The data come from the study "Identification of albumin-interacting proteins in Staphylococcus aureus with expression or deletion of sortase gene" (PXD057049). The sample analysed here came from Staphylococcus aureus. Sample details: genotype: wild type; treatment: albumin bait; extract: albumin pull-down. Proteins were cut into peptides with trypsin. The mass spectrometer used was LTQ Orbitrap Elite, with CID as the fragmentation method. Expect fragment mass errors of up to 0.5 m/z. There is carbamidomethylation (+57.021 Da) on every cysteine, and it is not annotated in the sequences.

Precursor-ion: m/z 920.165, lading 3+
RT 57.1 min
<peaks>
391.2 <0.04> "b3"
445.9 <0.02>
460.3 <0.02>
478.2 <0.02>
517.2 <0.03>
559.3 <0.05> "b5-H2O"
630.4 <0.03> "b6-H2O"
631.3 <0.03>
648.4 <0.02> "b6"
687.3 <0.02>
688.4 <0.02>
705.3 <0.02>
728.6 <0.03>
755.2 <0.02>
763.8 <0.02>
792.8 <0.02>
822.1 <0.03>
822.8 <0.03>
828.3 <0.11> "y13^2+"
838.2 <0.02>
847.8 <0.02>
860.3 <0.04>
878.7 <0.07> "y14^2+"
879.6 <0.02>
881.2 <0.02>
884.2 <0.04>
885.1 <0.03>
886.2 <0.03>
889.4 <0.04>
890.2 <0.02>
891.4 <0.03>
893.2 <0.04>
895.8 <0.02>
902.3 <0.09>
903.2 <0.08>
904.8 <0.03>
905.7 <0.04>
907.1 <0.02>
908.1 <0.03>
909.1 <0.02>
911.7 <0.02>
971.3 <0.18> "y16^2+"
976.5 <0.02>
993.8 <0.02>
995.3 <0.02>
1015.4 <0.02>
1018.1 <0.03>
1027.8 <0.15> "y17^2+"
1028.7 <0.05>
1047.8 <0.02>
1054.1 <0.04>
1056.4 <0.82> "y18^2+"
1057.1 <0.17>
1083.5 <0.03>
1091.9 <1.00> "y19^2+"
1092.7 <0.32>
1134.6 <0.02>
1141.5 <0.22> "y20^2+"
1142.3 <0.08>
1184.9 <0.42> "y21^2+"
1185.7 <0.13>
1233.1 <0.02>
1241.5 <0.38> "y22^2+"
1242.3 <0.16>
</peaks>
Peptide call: NYLSVAGLNATESYLLKEVQKVYR
Probability correct: 0.90
Close rivals: none
Modifications: none | Elemental formula: C125H200N32O38 | Explained intensity: 62% | Bond coverage: 9 of 23 | Observed mass: 2757.473 Da | Order not fixed by the main ion series: N1-Y2, N9-A10, E12-R24